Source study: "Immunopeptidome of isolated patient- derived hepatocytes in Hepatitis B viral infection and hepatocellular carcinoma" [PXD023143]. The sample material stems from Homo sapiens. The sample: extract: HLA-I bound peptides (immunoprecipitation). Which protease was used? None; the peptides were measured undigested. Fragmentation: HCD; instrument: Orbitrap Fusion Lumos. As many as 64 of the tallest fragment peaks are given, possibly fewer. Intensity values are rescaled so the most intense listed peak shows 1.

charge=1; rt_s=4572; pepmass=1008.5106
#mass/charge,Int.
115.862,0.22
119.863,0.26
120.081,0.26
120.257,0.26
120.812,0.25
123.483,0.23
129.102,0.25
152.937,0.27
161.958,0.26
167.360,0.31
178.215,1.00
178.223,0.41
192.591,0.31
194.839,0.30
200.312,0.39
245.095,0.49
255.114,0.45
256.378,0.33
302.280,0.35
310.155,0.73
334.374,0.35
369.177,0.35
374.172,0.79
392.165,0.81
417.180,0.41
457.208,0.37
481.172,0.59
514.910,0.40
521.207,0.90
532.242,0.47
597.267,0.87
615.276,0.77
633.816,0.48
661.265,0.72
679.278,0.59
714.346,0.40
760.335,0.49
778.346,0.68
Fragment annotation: [(245.095, "b2"), (392.165, "b3"), (521.207, "b4"), (679.278, "b6"), (778.346, "b7"), (457.208, "b4-CH4SO"), (615.276, "b6-CH4SO"), (661.265, "b6-H2O"), (714.346, "b7-CH4SO"), (760.335, "b7-H2O"), (374.172, "int. PFE"), (532.242, "int. PFESA"), (120.081, "Imm-F")]
Possible sequences:
* M[Oxidation]PFESAVVI: 0.99
Theoretical neutral mass: 1007.4998 Da; Precursor mass error: +3.5 ppm; Bonds covered: 5 of 8; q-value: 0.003; Organism: Homo sapiens; Stretches of unproven order: M1-P2, S5-A6, V8-I9